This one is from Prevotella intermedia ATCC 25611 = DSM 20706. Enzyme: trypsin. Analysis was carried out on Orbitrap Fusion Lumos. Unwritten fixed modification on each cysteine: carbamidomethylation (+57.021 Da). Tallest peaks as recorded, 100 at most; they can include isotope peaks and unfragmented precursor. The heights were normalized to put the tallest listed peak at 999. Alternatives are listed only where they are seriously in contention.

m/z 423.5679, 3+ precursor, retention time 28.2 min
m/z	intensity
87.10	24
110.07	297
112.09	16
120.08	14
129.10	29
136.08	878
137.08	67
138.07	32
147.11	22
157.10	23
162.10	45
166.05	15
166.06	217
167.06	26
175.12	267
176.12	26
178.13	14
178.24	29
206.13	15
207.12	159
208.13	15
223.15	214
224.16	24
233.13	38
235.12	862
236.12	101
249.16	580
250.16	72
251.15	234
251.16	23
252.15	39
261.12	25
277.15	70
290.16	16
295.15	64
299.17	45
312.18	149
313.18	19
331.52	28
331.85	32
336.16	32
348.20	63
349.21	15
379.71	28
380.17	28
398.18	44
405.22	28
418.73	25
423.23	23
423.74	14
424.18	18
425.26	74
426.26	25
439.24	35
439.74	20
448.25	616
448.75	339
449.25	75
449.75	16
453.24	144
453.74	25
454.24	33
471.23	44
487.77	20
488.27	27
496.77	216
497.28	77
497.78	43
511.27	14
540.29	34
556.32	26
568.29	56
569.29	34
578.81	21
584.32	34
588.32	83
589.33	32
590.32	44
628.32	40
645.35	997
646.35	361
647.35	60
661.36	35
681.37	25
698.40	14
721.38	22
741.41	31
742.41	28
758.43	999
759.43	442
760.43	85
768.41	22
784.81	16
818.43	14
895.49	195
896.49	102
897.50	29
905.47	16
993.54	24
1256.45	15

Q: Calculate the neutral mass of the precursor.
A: 1267.682 Da, the result of (m/z minus 1.00728) times 3.

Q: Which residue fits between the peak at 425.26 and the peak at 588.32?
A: The two peaks differ by 163.06; this matches tyrosine (Y), residue mass 163.06.

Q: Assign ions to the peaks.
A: 175.12 y1 +R; 312.18 y2 +H; 425.26 y3 +I; 588.32 y4 +Y; 645.35 y5 +G; 758.43 y6 +L; 379.71 y6^2; 895.49 y7 +H; 448.25 y7^2; 299.17 y7^3; 496.77 y8^2 +P; 331.52 y8^3; 277.15 b2 +IY; 511.27 b4 +PH; 681.37 b6 +LG; 295.15 y2-NH3; 628.32 y5-NH3; 741.41 y6-NH3; 249.16 a2; 207.12 int. PH-CO; 223.15 int. HL-CO; 233.13 int. YP-CO; 235.12 int. PH; 251.15 int. HL; 261.12 int. YP; 348.20 int. PHL; 398.18 int. YPH; 405.22 int. PHLG; 471.23 int. HLGY; 568.29 int. PHLGY; 110.07 Imm-H; 112.09 Imm-R-NH3; 136.08 Imm-Y; 137.08 Imm-Y isotope; 176.12 y1 isotope; 208.13 int. PH-CO isotope; 224.16 int. HL-CO isotope; 236.12 int. PH isotope; 250.16 a2 isotope; 251.16 a2 2nd isotope; 313.18 y2 isotope; 331.85 y8^3 isotope; 349.21 int. PHL isotope; 426.26 y3 isotope; 448.75 y7^2 isotope; 449.25 y7^2 2nd isotope; 449.75 y7^2 3rd isotope; 497.28 y8^2 isotope; 497.78 y8^2 2nd isotope; 569.29 int. PHLGY isotope; 589.33 y4 isotope; 646.35 y5 isotope; 647.35 y5 2nd isotope; 742.41 y6-NH3 isotope; 759.43 y6 isotope; 760.43 y6 2nd isotope; 896.49 y7 isotope; 897.50 y7 2nd isotope

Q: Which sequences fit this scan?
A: IYPHLGYIHR
Confidence: very high, 99%